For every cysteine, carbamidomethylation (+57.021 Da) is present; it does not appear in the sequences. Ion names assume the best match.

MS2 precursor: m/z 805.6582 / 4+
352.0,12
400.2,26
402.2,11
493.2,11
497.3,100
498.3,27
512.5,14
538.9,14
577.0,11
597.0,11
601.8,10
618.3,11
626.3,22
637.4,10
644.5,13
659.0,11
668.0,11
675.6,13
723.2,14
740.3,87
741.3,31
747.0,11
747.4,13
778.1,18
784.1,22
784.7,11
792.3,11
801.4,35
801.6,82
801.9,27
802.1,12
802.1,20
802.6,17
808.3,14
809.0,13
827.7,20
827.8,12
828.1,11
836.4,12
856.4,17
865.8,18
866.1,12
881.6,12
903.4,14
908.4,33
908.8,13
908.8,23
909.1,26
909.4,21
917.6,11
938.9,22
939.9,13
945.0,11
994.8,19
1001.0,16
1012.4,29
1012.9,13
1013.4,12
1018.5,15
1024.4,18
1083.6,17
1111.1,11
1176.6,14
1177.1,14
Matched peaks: 400.2 = y4, 497.3 = y5 +P, 626.3 = y6 +E, 740.3 = y7 +N, 808.3 = y15^2, 1001.0 = b18^2, 1111.1 = b20^2 +YG, 908.4 = b24^3, 801.4 = prec-H2O^4, 498.3 = y5 iso1, 741.3 = y7 iso1
Candidate sequences:
#1 ESGVINDRNFKESKVALIYGQMNEPPGAR 90%
PTMs: none; Share of listed intensity explained: 32%; Bond coverage: 7 of 28; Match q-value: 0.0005; Protein: ATP synthase subunit beta, chloroplastic (atpB, P31476); Residues: 207-235; Measured neutral mass: 3218.604 Da; Residues whose order the peaks leave open: E1-K14, V15-I18, Y19-G20, Q21-M22, P26-R29

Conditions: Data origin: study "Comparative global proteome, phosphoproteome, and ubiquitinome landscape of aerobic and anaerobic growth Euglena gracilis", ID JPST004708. The sample under study is from Euglena gracilis. Conditions of this sample: strain: NIES-48; material: cells; treatment: anaerobic (sealed, dark, no shaking, 2 days); medium: nitrogen-free modified Cramer-Myers medium pH 3.5; extract: K-epsilon-GG ubiquitin remnant peptide enrichment; method: timsTOF HT, 60 min gradient, DDA. Proteins were proteolysed with trypsin. Fragment m/z values are accurate only to about 0.5.